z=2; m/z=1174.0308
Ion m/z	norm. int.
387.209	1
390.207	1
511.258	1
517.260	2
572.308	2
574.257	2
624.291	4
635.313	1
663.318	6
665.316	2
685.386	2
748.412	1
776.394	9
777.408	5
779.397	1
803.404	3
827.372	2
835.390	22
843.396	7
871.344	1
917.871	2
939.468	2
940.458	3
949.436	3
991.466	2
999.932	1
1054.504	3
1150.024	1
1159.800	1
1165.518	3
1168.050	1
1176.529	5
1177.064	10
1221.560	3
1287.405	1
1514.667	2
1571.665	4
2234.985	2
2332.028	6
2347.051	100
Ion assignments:
b3: 387.209
y5: 624.291
b5: 663.318
b6: 776.394
y7: 835.390
b7: 939.468
y8: 949.436
p-NH3²⁺: 1165.518
y14: 1571.665
p: 2347.051
Best candidate: LC(cam)IEFIYGGC(cam)QGNPNNFESK - 0.90
Mods: carbamidomethylation on C2 and carbamidomethylation on C10 | Theoretical neutral mass: 2346.0409 Da | Intensity explained: 67% | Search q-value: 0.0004 | Protein: WAP four-disulfide core domain protein 6B (Wfdc6b, F6ULY1) | Protein positions: 112-131 | Protein's organism: Mus musculus | Observed mass: 2346.047 Da

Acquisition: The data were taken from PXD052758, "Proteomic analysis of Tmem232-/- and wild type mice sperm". Species sampled: Mus musculus. Experimental condition: material: sperm from caudal epididymis; time: 8 weeks old; multiplexed genotypes: Tmem232 knockout and wild type. The digestion used trypsin. Acquisition was done on timsTOF Pro. Where isotope peaks gave a fragment's charge, it was converted to its singly charged m/z.